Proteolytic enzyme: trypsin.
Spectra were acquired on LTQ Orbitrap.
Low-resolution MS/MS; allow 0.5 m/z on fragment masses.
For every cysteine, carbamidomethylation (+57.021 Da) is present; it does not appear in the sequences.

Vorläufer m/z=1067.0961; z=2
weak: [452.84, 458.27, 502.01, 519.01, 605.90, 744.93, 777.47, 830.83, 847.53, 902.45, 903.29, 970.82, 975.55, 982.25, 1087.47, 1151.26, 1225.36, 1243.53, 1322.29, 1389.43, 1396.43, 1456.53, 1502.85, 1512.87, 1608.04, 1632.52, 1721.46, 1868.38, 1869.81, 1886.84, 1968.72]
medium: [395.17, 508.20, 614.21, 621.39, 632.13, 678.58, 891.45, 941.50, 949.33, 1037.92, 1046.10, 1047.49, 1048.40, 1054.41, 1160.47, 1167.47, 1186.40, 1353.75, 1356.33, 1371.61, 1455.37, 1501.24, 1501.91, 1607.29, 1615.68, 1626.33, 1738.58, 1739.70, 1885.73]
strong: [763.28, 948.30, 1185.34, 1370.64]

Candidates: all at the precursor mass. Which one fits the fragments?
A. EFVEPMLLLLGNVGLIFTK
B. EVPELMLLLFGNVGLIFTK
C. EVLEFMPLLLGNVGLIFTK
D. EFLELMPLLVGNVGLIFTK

D (EFLELMPLLVGNVGLIFTK).

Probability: 0.99
Fragment matches: y3 = 395.17, y4 = 508.20, b4 = 519.01, b5-H2O = 614.21, y5 = 621.39, b5 = 632.13, b6 = 763.28, y7 = 777.47, y8 = 891.45, y9 = 948.30, y9 isotope = 949.33, y10 = 1047.49, y10 isotope = 1048.40, y11 = 1160.47, b10-H2O = 1167.47, b10 = 1185.34, b10 isotope = 1186.40, y13-NH3 = 1353.75, y13 = 1370.64, y13 isotope = 1371.61, b13 = 1455.37, b13 isotope = 1456.53, y14 = 1501.91, y14 isotope = 1502.85, b16 = 1738.58, b16 isotope = 1739.70, b17 = 1885.73, b17 isotope = 1886.84